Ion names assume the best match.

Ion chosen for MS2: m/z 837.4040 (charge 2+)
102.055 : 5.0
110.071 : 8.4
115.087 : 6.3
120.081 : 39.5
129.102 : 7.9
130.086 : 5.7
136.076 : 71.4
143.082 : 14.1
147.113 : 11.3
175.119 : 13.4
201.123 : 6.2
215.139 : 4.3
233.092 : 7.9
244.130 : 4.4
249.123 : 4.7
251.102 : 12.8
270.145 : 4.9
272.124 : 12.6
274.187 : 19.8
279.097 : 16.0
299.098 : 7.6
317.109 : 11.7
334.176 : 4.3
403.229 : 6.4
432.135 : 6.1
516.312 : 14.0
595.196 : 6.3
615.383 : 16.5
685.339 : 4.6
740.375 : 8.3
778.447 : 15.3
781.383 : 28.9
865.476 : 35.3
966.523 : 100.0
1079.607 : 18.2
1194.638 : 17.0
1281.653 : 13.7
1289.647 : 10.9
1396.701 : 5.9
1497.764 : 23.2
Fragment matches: y8 at 966.523, Y immonium at 136.076, y7 at 865.476, y2 at 274.187, y9 at 1079.607, y10 at 1194.638, y5 at 615.383, b2 at 279.097, y6 at 778.447, y4 at 516.312, y1 at 175.119, a2 at 251.102, internal DGGS at 317.109, y3 at 403.229, b6 at 595.196, E immonium at 102.055, internal IT at 215.139
Proposed peptides:
1. YDGGSDITSYVLEVR, firm, 99%
Formula: C73H112N18O27
Monoisotopic mass: 1672.7944 Da
Matched intensity: 61%
Cleavages seen: 11 of 14
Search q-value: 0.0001
From protein: Titin isoform X1 (ttn.2, A0AC58GHF7)
Protein positions: 15438-15452
Order not shown by the fragments: Y1-D2, G3-S5

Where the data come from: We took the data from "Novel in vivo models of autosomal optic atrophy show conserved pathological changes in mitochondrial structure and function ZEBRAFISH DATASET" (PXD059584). Sample: Danio rerio. Recorded for this sample: material: larval heads. Peptides were generated by digestion with trypsin. Measured on Q Exactive. Fragments with a clear isotope pattern were recalculated as singly charged ions.